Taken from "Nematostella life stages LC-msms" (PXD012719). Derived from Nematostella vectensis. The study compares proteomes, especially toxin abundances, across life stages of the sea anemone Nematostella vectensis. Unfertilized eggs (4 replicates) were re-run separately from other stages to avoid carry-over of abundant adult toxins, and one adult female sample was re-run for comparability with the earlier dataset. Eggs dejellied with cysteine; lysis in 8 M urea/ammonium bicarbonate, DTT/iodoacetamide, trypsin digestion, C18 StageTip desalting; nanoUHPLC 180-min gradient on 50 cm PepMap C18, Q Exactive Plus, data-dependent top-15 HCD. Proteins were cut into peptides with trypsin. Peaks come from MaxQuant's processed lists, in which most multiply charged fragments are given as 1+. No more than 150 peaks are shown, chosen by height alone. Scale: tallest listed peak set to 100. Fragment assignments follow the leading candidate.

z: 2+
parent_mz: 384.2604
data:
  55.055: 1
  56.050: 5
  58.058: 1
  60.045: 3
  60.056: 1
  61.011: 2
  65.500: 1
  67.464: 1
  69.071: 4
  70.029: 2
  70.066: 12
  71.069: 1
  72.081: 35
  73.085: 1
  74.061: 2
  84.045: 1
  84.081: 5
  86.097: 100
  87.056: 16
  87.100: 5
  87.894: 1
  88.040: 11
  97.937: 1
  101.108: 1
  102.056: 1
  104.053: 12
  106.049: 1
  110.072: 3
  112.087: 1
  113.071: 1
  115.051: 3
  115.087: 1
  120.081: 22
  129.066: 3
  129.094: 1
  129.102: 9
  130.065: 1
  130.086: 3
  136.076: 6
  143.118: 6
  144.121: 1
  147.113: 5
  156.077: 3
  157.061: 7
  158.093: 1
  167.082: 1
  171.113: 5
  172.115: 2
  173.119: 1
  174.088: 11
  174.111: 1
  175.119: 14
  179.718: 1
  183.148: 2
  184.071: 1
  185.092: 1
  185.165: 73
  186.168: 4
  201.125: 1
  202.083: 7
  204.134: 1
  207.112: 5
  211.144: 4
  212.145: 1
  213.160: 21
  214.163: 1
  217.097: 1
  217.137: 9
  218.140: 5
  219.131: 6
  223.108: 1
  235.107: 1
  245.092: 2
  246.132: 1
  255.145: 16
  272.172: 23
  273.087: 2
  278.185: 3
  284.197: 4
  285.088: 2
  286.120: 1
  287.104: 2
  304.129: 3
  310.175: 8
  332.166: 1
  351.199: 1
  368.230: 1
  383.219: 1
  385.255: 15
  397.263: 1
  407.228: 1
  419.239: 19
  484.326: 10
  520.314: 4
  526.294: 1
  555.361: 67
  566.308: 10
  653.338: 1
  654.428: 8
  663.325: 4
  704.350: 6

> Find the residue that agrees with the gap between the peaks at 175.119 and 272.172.
The residue matching the gap of 97.053 is proline (P), residue mass 97.053.

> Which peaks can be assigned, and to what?
y(1) +R 175.119, y(2) +P 272.172, y(4) +VL 484.326, y(5) +A 555.361, y(5)(2+) 278.185, y(6) +V 654.428, b(2) +IV 213.160, b(3) +A 284.197, y(1)-NH3 158.093, y(2)-NH3 255.145, y(3)-NH3 368.230, a(2) 185.165, internal VA-CO 143.118, internal VA 171.113, internal LP-CO 183.148, internal LP 211.144, imm. P 70.066, imm. V 72.081, imm. L/I 86.097, imm. R-NH3 112.087, imm. P iso1 71.069, imm. V iso1 73.085, imm. L/I iso1 87.100, internal VA-CO iso1 144.121, internal VA iso1 172.115, a(2) iso1 186.168, internal LP iso1 212.145, b(2) iso1 214.163

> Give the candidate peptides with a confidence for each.
IVAVLPR (0.90)

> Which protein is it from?
Coiled-coil domain-containing protein 93 (NEMVEDRAFT_v1g90329, A7RQW5), residues 76 to 82.

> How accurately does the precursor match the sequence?
The error is -0.3 ppm relative to the theoretical m/z of 384.2605.

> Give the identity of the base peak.
At m/z 86.097 the ion is imm. L/I, which denotes the immonium ion of leucine or isoleucine.